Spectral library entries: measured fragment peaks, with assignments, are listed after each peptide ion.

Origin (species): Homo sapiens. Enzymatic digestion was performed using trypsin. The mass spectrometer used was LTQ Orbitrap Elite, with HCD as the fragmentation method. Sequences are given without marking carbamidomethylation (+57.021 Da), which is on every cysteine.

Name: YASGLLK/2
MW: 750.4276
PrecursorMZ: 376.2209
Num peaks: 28
119.049 2
120.081 2
129.066 2
129.102 5 y1-H2O
130.086 3 y1-NH3
136.076 100 imm. Y
147.044 4
147.113 9 y1
198.087 2 ASG-H2O internal
207.113 23 a2
216.098 2 ASG internal
235.108 7 b2
242.186 2 y2-H2O
258.145 10 SGL internal
260.197 12 y2
301.187 5
329.182 7 ASGL internal
371.229 2 SGLL internal
373.281 2 y3
414.272 2
430.302 4 y4
442.266 2
517.334 23 y5
550.319 1
570.359 3 y6-H2O
588.371 33 y6
622.351 1
679.378 2
ID confidence: very strong

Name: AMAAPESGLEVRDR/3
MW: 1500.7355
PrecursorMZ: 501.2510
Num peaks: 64
104.053 5 imm. M
110.071 2
112.087 2 imm. R-NH3
115.086 4 AA-CO internal
120.081 3
127.087 40
129.102 5
136.076 2
141.102 2 AP-CO internal
143.081 3 AA internal
155.081 2
155.118 5
169.097 2 AP internal
175.090 59 a2
175.119 17 y1
187.107 2
199.107 7 PE-CO internal
203.085 47 b2
227.102 7 PE internal
242.186 2
273.162 2 y4++
274.122 27 b3
290.145 2 y2
302.115 2
313.225 2
314.133 2 PES internal
345.159 3 b4
355.196 2
386.535 9
422.734 2 y7++
455.297 2
456.255 3
465.283 5
466.251 14 y8++
472.252 2
473.308 10
483.293 6
528.292 2 y4-NH3
530.772 10 y9++
545.320 2 y4
561.287 2
561.784 2
570.292 4 y10-H2O++
570.786 11 y10-NH3++
579.298 100 y10++
606.306 2 y11-NH3++
614.817 31 y11++
629.824 2
649.327 2
650.335 72 y12++
657.332 2 y5-NH3
700.366 2
715.856 6 y13++
827.431 2 y7-NH3
844.467 2 y7
914.473 5 y8-NH3
931.493 4 y8
983.474 4
1001.491 2
1043.515 4 y9-NH3
1060.537 3 y9
1125.554 3
1140.565 2 y10-NH3
1157.592 2 y10
ID confidence: very strong

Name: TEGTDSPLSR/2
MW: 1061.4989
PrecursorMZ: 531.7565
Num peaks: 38
101.071 7
102.055 9 imm. E
110.071 10
120.081 28
129.102 30
130.086 8
136.076 15
140.070 9
147.113 16
159.077 8 GT internal
175.119 15 y1
185.092 10 SP internal
191.118 9
203.103 73 a2
218.151 7
219.115 6
230.151 6
231.098 28 b2
258.145 6
288.121 6 b3
336.208 15
371.726 8
373.187 8
375.234 12 y3
445.260 41
472.288 18 y4
490.262 30
509.218 9
517.337 8
559.320 35 y5
618.356 7
671.408 13
674.346 29 y6
775.398 15 y7
814.405 10 y8-H2O
832.416 100 y8
943.480 7
961.460 10 y9
ID confidence: very strong